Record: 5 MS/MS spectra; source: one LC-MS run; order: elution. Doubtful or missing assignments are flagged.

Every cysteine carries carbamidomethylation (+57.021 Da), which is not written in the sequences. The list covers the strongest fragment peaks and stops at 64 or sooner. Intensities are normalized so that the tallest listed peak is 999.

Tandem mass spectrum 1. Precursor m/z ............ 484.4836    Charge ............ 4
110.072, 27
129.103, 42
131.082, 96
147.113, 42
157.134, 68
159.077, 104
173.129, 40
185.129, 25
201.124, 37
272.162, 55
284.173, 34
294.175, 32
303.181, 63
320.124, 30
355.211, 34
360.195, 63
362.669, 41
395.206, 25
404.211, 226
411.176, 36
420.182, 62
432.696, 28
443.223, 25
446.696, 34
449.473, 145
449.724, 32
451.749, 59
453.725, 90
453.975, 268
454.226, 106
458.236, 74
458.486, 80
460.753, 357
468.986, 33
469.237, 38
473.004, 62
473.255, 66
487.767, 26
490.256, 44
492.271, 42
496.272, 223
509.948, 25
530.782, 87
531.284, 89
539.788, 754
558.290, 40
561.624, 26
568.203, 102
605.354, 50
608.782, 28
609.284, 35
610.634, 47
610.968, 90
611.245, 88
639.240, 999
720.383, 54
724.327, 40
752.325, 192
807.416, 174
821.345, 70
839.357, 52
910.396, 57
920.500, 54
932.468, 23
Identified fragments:
- 147.113: y1+ +K
- 284.173: y2+ +H
- 355.211: y3+ +A
- 492.271: y4+ +H
- 605.354: y5+ +L
- 303.181: y5++
- 720.383: y6+ +D
- 807.416: y7+ +S
- 404.211: y7++
- 920.500: y8+ +L
- 460.753: y8++
- 496.272: y9++ +A
- 539.788: y10++ +S
- 360.195: y10+++
- 129.103: y1-H2O+
- 395.206: y7-H2O++
- 451.749: y8-H2O++
- 530.782: y10-H2O++
- 839.357: b8-H2O+
- 272.162: ALS internal
- 110.072: immonium H
- 531.284: y10-H2O++ 13C
First choice: VDDMPN[+0.9840]ALSALSDLHAHK (prob. 70%); or VDDMPNALSALSDLHAHK picked at isotope +1 (prob. 15%)
Observed mass: 1933.905 Da

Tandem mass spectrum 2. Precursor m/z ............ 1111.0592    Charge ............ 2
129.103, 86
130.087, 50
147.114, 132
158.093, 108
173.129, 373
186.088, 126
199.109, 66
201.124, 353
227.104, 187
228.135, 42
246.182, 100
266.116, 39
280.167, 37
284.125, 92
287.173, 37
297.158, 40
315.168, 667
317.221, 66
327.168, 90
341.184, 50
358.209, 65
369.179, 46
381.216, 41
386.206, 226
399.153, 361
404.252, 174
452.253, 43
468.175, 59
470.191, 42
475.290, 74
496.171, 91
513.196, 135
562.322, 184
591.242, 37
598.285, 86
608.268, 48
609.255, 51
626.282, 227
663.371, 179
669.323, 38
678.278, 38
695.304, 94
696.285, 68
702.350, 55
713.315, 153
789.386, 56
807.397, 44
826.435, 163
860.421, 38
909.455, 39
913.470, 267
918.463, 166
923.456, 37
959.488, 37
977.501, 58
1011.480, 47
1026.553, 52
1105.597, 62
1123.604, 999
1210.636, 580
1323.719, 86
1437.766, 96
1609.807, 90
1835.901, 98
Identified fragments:
- 147.114: y1+ +K
- 246.182: y2+ +V
- 317.221: y3+ +A
- 404.252: y4+ +S
- 475.290: y5+ +A
- 562.322: y6+ +S
- 663.371: y7+ +T
- 826.435: y8+ +Y
- 913.470: y9+ +S
- 1026.553: y10+ +L
- 1123.604: y11+ +P
- 1210.636: y12+ +S
- 1323.719: y13+ +L
- 1437.766: y14+ +N
- 1609.807: y16+ +GD
- 1835.901: y18+ +PE
- 918.463: y18++
- 201.124: b2+ +SL
- 315.168: b3+ +N
- 386.206: b4+ +A
- 669.323: b7+ +PEG
- 1011.480: b10+ +DNL
- 129.103: y1-H2O+
- 130.087: y1-NH3+
- 1105.597: y11-H2O+
- 909.455: y18-H2O++
- 297.158: b3-H2O+
- 369.179: b4-NH3+
- 173.129: a2+
- 287.173: a3+
- 358.209: a4+
- 158.093: NA-CO internal
- 186.088: NA internal
- 199.109: PE-CO internal
- 227.104: PE internal
- 228.135: LN internal
- 266.116: PEG-H2O internal
- 284.125: PEG internal
- 399.153: PEGD internal
- 513.196: PEGDN internal
- 626.282: PEGDNL internal
First choice: SLNAPEGDNLSPLSYTSASAVK (prob. 99%)
Monoisotopic mass: 2220.0910 Da
Precursor error: +5.8 ppm
Observed mass: 2220.104 Da
Stretches of unproven order: S1-L2, P5-E6

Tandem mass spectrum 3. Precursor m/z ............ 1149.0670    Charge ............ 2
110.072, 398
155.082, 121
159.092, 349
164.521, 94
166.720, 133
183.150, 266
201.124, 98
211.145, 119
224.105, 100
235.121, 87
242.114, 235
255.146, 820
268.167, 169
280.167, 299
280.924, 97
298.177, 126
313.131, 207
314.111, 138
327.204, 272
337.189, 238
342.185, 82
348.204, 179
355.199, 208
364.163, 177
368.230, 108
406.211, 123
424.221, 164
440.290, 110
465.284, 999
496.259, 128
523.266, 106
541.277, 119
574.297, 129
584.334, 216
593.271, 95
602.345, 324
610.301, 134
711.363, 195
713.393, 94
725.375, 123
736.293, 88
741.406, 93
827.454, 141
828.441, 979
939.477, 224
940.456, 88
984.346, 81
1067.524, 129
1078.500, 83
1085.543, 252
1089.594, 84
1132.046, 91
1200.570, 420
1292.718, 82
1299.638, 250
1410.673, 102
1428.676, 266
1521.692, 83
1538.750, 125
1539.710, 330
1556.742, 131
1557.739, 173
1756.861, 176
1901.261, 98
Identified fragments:
- 255.146: y2+ +HV
- 368.230: y3+ +L
- 465.284: y4+ +P
- 602.345: y5+ +H
- 828.441: y7+ +PQ[+0.9840]
- 1085.543: y9+ +EQ
- 1200.570: y10+ +D
- 1299.638: y11+ +V
- 1428.676: y12+ +E
- 1556.742: y13+ +Q
- 1756.861: y15+ +SL
- 541.277: b5+
- 939.477: y8-NH3+
- 1067.524: y9-H2O+
- 1410.673: y12-H2O+
- 1539.710: y13-NH3+
- 313.131: b3-H2O+
- 523.266: b5-H2O+
- 610.301: b6-H2O+
- 155.082: GP internal
- 183.150: PL-CO internal
- 201.124: LS internal
- 211.145: PL internal
- 224.105: SGP-H2O internal
- 235.121: HP internal
- 242.114: SGP internal
- 268.167: GPL internal
- 280.167: PLS-H2O internal
- 298.177: PLS internal
- 348.204: HPL internal
- 355.199: SGPL internal
- 364.163: PQ[+0.9840]H internal
- 574.297: PQ[+0.9840]HPL internal
- 711.363: PQ[+0.9840]HPLH internal
- 110.072: immonium H
- 159.092: immonium W
- 1557.739: y13+ 13C
First choice: WSGPLSLQEVDEQPQ[+0.9840]HPLHV (prob. 95%)
Monoisotopic mass: 2296.1124 Da
Precursor error: +3.1 ppm
Observed mass: 2296.119 Da
Stretches of unproven order: W1-L5, S6-L7, E12-Q13, P14-Q15, H19-V20

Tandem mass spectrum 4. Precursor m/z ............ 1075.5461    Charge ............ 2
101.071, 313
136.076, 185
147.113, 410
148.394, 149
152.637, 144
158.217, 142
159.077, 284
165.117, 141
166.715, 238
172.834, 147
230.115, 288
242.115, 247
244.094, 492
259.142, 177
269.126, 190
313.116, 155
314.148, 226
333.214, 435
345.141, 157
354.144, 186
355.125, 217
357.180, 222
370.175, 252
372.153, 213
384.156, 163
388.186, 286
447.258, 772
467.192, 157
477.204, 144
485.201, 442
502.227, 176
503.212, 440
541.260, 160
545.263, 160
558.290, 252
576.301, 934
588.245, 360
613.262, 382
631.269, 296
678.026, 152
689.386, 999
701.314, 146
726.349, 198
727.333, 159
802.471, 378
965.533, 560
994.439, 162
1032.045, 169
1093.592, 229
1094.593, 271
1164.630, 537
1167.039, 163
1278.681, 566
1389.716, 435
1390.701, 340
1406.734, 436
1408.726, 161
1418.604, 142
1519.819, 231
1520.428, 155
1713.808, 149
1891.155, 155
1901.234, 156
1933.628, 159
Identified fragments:
- 147.113: y1+ +K
- 333.214: y3+ +SV
- 447.258: y4+ +N
- 576.301: y5+ +Q[+0.9840]
- 689.386: y6+ +L
- 802.471: y7+ +L
- 965.533: y8+ +Y
- 1093.592: y9+ +Q
- 1164.630: y10+ +A
- 1278.681: y11+ +N
- 1406.734: y12+ +Q
- 1519.819: y13+ +I
- 159.077: b2+ +TG
- 388.186: b4+ +TQ
- 503.212: b5+ +D
- 631.269: b6+ +Q
- 558.290: y5-H2O+
- 1389.716: y12-NH3+
- 242.115: b3-H2O+
- 370.175: b4-H2O+
- 485.201: b5-H2O+
- 613.262: b6-H2O+
- 726.349: b7-H2O+
- 727.333: b7-NH3+
- 230.115: TQ internal
- 244.094: QD internal
- 314.148: QNA internal
- 345.141: TQD internal
- 357.180: DQI internal
- 372.153: QDQ internal
- 101.071: immonium Q
- 136.076: immonium Y
- 1094.593: y9+ 13C
First choice: TGTQDQIQNAQYLLQ[+0.9840]NSVK (prob. 95%)
Monoisotopic mass: 2149.0651 Da
Precursor error: +5.8 ppm
Observed mass: 2149.078 Da
Stretches of unproven order: T1-G2, T3-Q4, S17-V18

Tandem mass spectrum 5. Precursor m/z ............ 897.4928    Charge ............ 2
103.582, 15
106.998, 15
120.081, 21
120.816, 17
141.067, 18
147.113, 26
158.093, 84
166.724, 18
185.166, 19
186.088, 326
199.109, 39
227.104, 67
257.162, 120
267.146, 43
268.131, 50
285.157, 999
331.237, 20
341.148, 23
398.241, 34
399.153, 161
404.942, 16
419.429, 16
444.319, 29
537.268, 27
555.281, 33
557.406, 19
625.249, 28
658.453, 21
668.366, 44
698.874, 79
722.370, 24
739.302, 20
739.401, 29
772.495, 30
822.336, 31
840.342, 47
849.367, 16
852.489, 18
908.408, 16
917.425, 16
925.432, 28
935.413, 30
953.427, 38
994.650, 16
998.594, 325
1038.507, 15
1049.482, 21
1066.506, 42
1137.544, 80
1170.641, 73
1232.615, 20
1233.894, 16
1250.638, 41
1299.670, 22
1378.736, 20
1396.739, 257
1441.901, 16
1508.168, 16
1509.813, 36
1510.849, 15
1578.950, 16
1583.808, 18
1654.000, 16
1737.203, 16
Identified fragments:
- 147.113: y1+ +K
- 331.237: y3+ +AL
- 444.319: y4+ +L
- 557.406: y5+ +L
- 658.453: y6+ +T
- 772.495: y7+ +N
- 998.594: y9+ +PE
- 1170.641: y11+ +GD
- 1396.739: y13+ +PE
- 698.874: y13++
- 1509.813: y14+ +I
- 186.088: b2+ +NA
- 285.157: b3+ +V
- 398.241: b4+ +I
- 1378.736: y13-H2O+
- 267.146: b3-H2O+
- 268.131: b3-NH3+
- 158.093: a2+
- 257.162: a3+
- 199.109: PE-CO internal
- 227.104: PE internal
- 341.148: PEN internal
- 399.153: PEGD internal
- 555.281: PENTL internal
- 625.249: PEGDPE internal
- 668.366: PENTLL internal
First choice: NAVIPEGDPENTLLALK (prob. 99%)
Monoisotopic mass: 1792.9571 Da
Precursor error: +7.8 ppm
Observed mass: 1792.971 Da
Stretches of unproven order: N1-A2, P5-E6, G7-D8, P9-E10, A15-L16

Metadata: The analysed material came from Homo sapiens. Sample details: clinical group: histologically normal; time: adult; material: liver; extract: basic reversed-phase peptide fractionation; method: basic reversed-phase fractionation, LTQ Orbitrap Velos; fraction: 08. How were the ions fragmented? By HCD.